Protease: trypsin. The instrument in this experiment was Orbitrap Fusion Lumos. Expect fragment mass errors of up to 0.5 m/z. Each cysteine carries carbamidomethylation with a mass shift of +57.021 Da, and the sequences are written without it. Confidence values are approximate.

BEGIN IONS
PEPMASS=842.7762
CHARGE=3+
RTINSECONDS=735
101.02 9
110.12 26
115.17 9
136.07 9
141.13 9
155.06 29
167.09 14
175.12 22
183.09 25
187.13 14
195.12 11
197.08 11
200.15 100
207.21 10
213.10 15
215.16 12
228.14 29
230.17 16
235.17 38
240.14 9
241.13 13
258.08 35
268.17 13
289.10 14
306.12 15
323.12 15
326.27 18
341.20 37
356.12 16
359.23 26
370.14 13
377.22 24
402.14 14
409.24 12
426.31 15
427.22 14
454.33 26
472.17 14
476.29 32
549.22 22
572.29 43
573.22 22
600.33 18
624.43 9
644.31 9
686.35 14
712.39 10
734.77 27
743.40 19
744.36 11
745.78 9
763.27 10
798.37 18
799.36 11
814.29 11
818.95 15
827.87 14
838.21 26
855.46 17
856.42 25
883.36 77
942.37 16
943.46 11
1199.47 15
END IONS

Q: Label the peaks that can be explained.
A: y5 (572.29) | b4-H2O (341.20) | b3 (258.08) | imm(H) (110.12) | b5-H2O (454.33) | y16^2 (838.21) | b4 (359.23) | y1 (175.12) | y11^2 (600.33) | y7 (798.37) | y8 (855.46) | y9 (942.37) | a3 (230.17) | y11 (1199.47) | b5 (472.17) | y9 isotope (943.46) | y7 isotope (799.36) | b7-H2O (624.43) | b3-H2O (240.14)

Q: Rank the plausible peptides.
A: SGLTLLGPLPHAAVPCSGPEPTAQR
ID confidence: very high, 99%

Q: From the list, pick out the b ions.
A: b3, b4 and b5.